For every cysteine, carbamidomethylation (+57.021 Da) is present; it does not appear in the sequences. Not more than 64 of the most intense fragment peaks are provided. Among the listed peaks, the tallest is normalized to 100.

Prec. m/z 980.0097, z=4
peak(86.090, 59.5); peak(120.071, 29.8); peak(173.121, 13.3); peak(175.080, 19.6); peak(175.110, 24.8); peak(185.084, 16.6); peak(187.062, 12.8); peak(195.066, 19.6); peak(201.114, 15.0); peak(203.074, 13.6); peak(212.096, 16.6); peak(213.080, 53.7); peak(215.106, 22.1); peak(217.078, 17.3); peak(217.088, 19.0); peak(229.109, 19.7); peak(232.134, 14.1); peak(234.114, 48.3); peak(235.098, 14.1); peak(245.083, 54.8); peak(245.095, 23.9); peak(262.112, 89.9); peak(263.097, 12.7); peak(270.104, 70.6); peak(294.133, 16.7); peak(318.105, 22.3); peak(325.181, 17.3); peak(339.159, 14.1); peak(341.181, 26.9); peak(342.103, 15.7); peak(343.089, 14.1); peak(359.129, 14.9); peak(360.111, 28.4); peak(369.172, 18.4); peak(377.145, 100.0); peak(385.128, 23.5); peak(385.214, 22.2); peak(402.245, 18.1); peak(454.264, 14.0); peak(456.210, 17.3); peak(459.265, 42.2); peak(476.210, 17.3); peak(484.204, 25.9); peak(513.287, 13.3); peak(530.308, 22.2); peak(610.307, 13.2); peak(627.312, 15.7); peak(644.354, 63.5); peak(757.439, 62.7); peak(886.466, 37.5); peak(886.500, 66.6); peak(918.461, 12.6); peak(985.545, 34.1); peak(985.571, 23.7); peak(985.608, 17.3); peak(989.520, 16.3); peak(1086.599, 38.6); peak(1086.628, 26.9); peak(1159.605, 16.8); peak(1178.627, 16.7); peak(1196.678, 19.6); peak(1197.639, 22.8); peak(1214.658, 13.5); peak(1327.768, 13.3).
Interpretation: NFDVLDEETGLADRGTFIIDPDGVIQTVEINAGGIGR
Confidence: 90%
Alternatives: none
Explained intensity: 32%
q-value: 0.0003
Observed mass: 3916.010 Da
Order not fixed by the main ion series: N1-D3, L5-I25, G34-R37
Peaks accounted for:
m/z 245.095: b2-NH3
m/z 359.129: b3-H2O
m/z 377.145: b3
m/z 385.214: y4-NH3
m/z 402.245: y4
m/z 459.265: y5
m/z 476.210: b4
m/z 513.287: y6-NH3
m/z 530.308: y6
m/z 627.312: y7-NH3
m/z 644.354: y7
m/z 757.439: y8
m/z 886.466: y9
m/z 985.545: y10
m/z 1086.599: y11
m/z 1197.639: y12-NH3
m/z 1214.658: y12

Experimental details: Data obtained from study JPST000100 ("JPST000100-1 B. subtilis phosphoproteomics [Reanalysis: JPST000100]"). The origin of the sample is Bacillus subtilis. Sample conditions: extract: phosphopeptide enrichment. enzyme=trypsin. Tandem mass spectra were obtained on TripleTOF 5600.